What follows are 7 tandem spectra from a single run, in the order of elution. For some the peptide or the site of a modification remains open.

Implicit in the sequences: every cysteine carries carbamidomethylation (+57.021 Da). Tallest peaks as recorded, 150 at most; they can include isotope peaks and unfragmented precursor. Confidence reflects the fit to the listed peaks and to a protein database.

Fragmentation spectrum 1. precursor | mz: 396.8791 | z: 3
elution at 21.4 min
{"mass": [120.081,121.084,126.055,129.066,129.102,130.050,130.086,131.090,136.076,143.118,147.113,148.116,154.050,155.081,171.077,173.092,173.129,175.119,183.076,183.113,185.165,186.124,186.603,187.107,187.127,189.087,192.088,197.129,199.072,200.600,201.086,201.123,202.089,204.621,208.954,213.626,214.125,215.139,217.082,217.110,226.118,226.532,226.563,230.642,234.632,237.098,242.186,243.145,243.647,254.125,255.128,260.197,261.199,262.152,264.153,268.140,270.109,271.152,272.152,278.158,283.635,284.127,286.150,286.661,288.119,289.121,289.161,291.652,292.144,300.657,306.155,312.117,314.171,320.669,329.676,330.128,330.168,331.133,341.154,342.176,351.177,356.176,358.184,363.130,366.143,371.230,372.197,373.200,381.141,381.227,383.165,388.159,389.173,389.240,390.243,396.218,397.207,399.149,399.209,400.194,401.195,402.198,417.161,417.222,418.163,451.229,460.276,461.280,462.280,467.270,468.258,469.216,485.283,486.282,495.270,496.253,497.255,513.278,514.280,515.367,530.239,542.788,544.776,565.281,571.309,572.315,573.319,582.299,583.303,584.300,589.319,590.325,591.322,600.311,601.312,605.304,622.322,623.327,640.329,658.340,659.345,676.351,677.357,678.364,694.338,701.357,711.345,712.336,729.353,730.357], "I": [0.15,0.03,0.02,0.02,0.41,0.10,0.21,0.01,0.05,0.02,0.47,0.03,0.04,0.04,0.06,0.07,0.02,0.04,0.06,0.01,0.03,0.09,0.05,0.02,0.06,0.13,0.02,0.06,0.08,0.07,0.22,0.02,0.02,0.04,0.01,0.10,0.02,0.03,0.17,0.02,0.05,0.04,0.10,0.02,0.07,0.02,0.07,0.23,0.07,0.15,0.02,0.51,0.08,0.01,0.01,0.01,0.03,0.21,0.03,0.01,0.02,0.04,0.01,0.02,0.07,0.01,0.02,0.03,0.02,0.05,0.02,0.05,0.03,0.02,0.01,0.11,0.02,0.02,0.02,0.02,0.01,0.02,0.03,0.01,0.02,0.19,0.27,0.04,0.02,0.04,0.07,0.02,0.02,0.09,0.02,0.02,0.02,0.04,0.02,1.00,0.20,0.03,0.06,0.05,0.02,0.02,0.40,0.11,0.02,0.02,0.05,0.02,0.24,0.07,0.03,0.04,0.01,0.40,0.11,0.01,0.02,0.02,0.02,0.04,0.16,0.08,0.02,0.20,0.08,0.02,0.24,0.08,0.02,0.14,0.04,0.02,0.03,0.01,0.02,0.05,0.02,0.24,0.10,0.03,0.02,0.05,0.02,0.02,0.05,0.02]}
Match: NREISEAELK (50%); alternatively NRELSEAELK (50%)
What each peak is under the best match:
  129.102 y1-H2O
  130.086 y1-NH3
  131.090 y1-NH3 13C
  147.113 y1
  148.116 y1 13C
  173.092 int(EA-CO)
  173.129 int(IS-CO)
  183.076 int(EA-H2O)
  183.113 int(IS-H2O)
  189.087 int(SE-CO)
  192.088 b3-NH3++
  199.072 int(SE-H2O)
  200.600 b3++
  201.086 int(EA)
  201.123 int(IS)
  202.089 int(EA) 13C
  217.082 int(SE)
  230.642 y4++
  242.186 y2-H2O
  254.125 b2-NH3
  255.128 b2-NH3 13C
  260.197 y2
  261.199 y2 13C
  268.140 int(RE-H2O)
  270.109 int(SEA-H2O)
  271.152 b2
  272.152 b2 13C
  286.150 int(RE)
  288.119 int(SEA)
  289.121 int(SEA) 13C
  291.652 b5-H2O++
  292.144 b5-NH3++
  300.657 b5++
  312.117 int(EAE-H2O)
  314.171 int(AEL)
  329.676 y6-H2O++
  330.128 int(EAE)
  330.168 y6-NH3++
  331.133 int(EAE) 13C
  356.176 b6-H2O++
  371.230 y3-H2O
  372.197 a3
  373.200 a3 13C
  383.165 b3-NH3
  389.240 y3
  390.243 y3 13C
  400.194 b3
  401.195 b3 13C
  402.198 b3 13C2
  417.161 int(SEAE)
  418.163 int(SEAE) 13C
  451.229 y8-NH3++
  460.276 y4
  461.280 y4 13C
  462.280 y4 13C2
  485.283 a4
  486.282 a4 13C
  495.270 b4-H2O
  496.253 b4-NH3
  497.255 b4-NH3 13C
  513.278 b4
  514.280 b4 13C
  571.309 y5-H2O
  572.315 a5
  573.319 a5 13C
  582.299 b5-H2O
  583.303 b5-H2O 13C
  589.319 y5
  590.325 y5 13C
  600.311 b5
  601.312 b5 13C
  658.340 y6-H2O
  659.345 y6-H2O 13C
  676.351 y6
  677.357 y6 13C
  678.364 y6 13C2
  701.357 a6
  711.345 b6-H2O
  729.353 b6
  730.357 b6 13C

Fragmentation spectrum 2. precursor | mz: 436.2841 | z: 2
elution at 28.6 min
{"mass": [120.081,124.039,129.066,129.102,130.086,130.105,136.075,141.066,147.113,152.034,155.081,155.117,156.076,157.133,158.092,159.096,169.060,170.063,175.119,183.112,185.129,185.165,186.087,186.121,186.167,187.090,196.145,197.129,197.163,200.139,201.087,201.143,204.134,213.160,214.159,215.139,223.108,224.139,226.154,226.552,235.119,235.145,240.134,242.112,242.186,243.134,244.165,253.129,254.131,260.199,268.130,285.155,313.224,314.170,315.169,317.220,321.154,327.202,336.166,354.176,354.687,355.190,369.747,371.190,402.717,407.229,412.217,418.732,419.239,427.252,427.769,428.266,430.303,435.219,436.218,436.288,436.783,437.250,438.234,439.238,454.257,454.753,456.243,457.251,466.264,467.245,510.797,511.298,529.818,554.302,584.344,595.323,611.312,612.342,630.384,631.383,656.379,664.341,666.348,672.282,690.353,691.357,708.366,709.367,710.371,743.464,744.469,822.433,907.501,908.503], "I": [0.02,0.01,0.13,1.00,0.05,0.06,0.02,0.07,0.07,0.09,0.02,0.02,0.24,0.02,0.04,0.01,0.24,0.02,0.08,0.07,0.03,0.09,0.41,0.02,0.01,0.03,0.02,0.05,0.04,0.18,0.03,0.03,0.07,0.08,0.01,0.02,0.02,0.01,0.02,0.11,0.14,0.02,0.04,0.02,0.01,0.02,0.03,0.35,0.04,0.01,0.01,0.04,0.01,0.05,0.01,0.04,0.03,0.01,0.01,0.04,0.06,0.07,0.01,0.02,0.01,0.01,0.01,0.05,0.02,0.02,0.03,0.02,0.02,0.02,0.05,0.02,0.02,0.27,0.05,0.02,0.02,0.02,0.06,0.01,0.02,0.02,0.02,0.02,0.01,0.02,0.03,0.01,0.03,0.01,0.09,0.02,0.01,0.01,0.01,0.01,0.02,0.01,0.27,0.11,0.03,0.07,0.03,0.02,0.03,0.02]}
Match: KIAEILGK (90%)
What each peak is:
  129.102 y1-H2O
  130.086 y1-NH3
  130.105 y1-H2O 13C
  147.113 y1
  204.134 y2
  242.186 b2
  313.224 b3
  317.220 y3
  427.769 p-NH3++
  430.303 y4
  436.288 p++
  630.384 y6
  631.383 y6 13C
  743.464 y7
  744.469 y7 13C

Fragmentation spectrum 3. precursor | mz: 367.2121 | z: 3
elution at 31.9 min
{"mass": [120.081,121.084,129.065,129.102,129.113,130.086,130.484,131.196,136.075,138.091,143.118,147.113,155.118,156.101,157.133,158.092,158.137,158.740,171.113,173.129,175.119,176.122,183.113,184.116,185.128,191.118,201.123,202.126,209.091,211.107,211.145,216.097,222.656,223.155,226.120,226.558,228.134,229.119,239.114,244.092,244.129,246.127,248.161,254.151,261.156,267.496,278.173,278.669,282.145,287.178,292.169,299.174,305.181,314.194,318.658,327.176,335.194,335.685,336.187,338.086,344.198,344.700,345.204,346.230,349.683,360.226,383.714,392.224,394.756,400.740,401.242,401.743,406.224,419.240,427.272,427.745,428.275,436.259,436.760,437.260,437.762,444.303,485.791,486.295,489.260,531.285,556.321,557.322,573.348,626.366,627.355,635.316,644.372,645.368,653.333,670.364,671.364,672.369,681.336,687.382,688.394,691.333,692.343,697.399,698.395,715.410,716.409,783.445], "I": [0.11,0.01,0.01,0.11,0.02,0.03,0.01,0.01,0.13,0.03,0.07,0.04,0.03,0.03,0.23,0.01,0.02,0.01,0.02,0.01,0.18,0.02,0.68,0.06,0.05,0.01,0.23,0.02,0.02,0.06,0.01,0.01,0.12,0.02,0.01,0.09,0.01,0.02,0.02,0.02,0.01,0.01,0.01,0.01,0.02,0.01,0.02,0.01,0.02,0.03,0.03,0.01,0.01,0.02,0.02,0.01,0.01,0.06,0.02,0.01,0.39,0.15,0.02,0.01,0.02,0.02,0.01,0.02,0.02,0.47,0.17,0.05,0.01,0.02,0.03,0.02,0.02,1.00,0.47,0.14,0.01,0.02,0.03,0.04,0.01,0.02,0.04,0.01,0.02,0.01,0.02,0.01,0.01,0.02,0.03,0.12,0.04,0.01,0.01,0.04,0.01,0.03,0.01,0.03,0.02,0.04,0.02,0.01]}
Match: EVALNELRR (99%)
What each peak is:
  129.113 imm(R)
  143.118 int(VA-CO)
  157.133 int(AL-CO)
  158.092 y1-NH3
  158.137 int(AL-CO) 13C
  171.113 int(VA)
  175.119 y1
  176.122 y1 13C
  185.128 int(AL)
  201.123 a2
  202.126 a2 13C
  211.107 b2-H2O
  216.097 int(NE-CO)
  222.656 y3++
  223.155 y3++ 13C
  228.134 int(LN)
  229.119 b2
  244.092 int(NE)
  267.496 y6+++
  278.173 y4-H2O++
  282.145 b3-H2O
  287.178 y4++
  299.174 int(ALN)
  314.194 y2-NH3
  335.194 y5-H2O++
  335.685 y5-NH3++
  336.187 y5-NH3++ 13C
  344.198 y5++
  344.700 y5++ 13C
  345.204 y5++ 13C2
  392.224 y6-NH3++
  400.740 y6++
  401.242 y6++ 13C
  401.743 y6++ 13C2
  427.272 y3-NH3
  427.745 y7-NH3++
  428.275 y3-NH3 13C
  436.259 y7++
  436.760 y7++ 13C
  437.260 y7++ 13C2
  437.762 y7++ 13C3
  444.303 y3
  485.791 y8++
  486.295 y8++ 13C
  556.321 y4-NH3
  557.322 y4-NH3 13C
  573.348 y4
  670.364 y5-NH3
  671.364 y5-NH3 13C
  672.369 y5-NH3 13C2
  687.382 y5
  783.445 y6-NH3

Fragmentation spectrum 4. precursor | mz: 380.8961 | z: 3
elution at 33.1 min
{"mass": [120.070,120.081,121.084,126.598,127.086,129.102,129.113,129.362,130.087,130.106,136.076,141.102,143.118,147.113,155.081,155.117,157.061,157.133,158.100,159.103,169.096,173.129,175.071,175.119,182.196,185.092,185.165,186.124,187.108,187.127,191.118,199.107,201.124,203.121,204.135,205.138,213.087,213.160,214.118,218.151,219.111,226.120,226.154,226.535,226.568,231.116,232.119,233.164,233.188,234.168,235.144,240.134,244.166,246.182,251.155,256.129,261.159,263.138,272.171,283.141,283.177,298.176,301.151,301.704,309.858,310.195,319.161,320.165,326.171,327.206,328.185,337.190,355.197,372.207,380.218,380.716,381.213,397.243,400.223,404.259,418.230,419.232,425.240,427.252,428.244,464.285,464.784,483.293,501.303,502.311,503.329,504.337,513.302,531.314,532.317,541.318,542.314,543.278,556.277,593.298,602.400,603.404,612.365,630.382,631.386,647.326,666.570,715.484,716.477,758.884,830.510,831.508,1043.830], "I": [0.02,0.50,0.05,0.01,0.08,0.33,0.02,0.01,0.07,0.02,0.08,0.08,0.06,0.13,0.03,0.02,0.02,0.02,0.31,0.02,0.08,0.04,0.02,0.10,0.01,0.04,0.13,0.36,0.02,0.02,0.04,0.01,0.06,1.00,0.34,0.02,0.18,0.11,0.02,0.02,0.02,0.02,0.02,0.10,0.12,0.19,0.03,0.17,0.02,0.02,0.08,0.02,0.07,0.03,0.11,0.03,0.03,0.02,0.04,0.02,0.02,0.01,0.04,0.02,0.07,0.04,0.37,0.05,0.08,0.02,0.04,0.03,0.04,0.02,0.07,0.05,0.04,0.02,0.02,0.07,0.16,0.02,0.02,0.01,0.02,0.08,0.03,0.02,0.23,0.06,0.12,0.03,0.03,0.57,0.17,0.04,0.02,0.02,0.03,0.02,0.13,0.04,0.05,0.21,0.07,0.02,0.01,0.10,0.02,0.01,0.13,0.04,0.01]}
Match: NVPDIVVTKR (90%)
What each peak is:
  129.113 imm(R)
  175.119 y1
  186.124 a2
  187.127 a2 13C
  214.118 b2
  283.177 a3
  301.704 y5++
  309.858 y8+++
  310.195 y8+++ 13C
  404.259 y3
  464.285 y8++
  464.784 y8++ 13C
  503.329 y4
  504.337 y4 13C
  602.400 y5
  603.404 y5 13C
  715.484 y6
  830.510 y7
  831.508 y7 13C
Probably co-isolated: MVLVDGK/2 at m/z 381.21, with y1 147.113, y2 204.135, b2 231.116, y3 319.161, y4 418.230, y5 531.314, y6 630.382

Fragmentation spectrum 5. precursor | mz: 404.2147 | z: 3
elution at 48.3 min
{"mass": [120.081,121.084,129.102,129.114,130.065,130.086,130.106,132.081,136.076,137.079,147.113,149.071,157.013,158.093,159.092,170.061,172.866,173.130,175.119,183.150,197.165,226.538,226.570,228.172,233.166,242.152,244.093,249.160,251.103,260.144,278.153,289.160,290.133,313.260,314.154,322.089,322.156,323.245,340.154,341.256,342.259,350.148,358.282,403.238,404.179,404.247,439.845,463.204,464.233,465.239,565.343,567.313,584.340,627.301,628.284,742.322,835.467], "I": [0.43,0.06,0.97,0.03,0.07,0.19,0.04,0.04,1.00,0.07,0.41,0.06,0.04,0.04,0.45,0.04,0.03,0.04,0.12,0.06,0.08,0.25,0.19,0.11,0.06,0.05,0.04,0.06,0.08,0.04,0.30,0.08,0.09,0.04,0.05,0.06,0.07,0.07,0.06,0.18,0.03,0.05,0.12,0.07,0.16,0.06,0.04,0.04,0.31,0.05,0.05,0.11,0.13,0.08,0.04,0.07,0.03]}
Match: KVLQDYWMK (99%)
What each peak is:
  129.102 y1-H2O
  130.086 y1-NH3
  136.076 imm(Y)
  137.079 imm(Y) 13C
  147.113 y1
  159.092 imm(W)
  228.172 b2
  242.152 int(LQ)
  244.093 int(QD)
  260.144 y2-H2O
  278.153 y2
  313.260 a3
  314.154 y4++
  322.156 int(YW-CO)
  323.245 b3-H2O
  341.256 b3
  342.259 b3 13C
  350.148 int(YW)
  464.233 y3
  465.239 y3 13C
  567.313 b5-NH3
  584.340 b5
  627.301 y4
  742.322 y5

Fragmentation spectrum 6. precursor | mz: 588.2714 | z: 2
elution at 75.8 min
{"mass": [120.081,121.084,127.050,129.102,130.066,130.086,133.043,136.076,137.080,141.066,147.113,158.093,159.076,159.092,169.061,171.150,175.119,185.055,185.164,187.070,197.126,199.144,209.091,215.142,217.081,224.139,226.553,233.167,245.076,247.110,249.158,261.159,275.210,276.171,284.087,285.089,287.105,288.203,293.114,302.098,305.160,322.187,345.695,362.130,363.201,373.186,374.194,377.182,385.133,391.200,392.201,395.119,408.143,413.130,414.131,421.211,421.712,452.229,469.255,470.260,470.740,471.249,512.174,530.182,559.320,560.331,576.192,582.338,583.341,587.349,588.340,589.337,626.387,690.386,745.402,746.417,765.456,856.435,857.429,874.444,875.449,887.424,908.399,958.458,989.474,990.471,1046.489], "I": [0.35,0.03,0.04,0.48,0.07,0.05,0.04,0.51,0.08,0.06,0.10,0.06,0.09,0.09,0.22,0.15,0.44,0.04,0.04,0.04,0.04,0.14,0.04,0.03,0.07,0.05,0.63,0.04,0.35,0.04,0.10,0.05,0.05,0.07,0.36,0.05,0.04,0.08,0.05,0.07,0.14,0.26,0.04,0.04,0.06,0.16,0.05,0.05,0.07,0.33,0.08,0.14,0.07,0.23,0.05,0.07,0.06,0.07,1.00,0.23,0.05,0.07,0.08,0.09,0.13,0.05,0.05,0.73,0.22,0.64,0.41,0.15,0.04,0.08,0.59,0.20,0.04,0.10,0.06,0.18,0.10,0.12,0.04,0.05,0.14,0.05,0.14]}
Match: EGDEYIFFR (99%)
What each peak is:
  120.081 imm(F)
  121.084 imm(F) 13C
  136.076 imm(Y)
  137.080 imm(Y) 13C
  158.093 y1-NH3
  159.076 a2
  169.061 b2-H2O
  175.119 y1
  187.070 b2
  217.081 int(DE-CO)
  233.167 int(IF-CO)
  245.076 int(DE)
  261.159 int(IF)
  284.087 b3-H2O
  285.089 b3-H2O 13C
  293.114 int(EY)
  302.098 b3
  305.160 y2-NH3
  322.187 y2
  413.130 b4-H2O
  414.131 b4-H2O 13C
  452.229 y3-NH3
  469.255 y3
  470.260 y3 13C
  576.192 b5-H2O
  582.338 y4
  583.341 y4 13C
  745.402 y5
  856.435 y6-H2O
  874.444 y6
  875.449 y6 13C
  989.474 y7
  990.471 y7 13C
  1046.489 y8

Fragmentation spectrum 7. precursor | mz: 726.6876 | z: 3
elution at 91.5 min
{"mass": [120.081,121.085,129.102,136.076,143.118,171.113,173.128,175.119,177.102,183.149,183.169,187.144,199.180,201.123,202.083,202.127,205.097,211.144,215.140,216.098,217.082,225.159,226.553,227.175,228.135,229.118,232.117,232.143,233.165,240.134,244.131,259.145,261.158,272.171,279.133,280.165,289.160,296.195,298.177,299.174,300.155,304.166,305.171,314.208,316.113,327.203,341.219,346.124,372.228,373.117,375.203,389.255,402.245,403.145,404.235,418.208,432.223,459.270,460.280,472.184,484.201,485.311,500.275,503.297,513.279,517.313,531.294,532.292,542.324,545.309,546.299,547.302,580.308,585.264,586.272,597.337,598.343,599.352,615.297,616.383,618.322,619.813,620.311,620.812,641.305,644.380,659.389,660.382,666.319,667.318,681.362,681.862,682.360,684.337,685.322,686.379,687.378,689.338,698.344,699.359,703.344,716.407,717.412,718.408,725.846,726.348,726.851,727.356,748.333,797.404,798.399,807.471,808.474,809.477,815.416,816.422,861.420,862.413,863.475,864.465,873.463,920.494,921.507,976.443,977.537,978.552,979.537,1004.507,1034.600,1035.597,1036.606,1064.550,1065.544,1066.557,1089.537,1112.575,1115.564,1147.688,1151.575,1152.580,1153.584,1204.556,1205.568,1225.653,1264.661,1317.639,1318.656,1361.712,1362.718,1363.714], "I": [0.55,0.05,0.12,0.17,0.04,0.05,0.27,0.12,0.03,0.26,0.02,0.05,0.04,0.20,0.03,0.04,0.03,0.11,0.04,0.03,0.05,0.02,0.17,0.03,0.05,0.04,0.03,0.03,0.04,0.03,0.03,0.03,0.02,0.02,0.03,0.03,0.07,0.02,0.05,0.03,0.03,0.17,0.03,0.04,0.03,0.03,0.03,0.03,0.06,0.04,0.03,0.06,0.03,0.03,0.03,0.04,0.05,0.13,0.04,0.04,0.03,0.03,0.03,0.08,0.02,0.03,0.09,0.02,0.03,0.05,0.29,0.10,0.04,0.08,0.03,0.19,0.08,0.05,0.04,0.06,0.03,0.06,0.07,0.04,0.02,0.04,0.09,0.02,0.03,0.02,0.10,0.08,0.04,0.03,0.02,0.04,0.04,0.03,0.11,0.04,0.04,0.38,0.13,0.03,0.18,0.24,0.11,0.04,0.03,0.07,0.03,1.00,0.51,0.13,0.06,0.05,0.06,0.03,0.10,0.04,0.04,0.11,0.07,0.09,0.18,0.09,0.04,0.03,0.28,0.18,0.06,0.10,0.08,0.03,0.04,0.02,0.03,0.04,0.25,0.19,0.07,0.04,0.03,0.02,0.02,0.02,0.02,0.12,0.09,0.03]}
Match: IPCDVIYLDIDYMEKYK (90%)
What each peak is:
  129.102 y1-H2O
  136.076 imm(Y)
  183.149 a2
  211.144 b2
  585.264 b5
  586.272 b5 13C
  698.344 b6
  797.404 y12++
  861.420 b7
  976.443 y7
  1089.537 b9
  1204.556 y9
  1205.568 y9 13C
  1317.639 b11
Probably co-isolated: VGFIGGIPIPPVER/2 at m/z 725.92, with y1 175.119, b3 304.166, b6 531.294, y5 597.337, b7 644.380, y7 807.471, y10 1034.600, b12 1147.688

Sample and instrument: Source organism: Fervidobacterium pennivorans DSM 9078. Experimental condition: strain: DSM 9078; genome: CP003260. Proteins were subjected to digestion with trypsin. Instrument of acquisition: Orbitrap Exploris 480.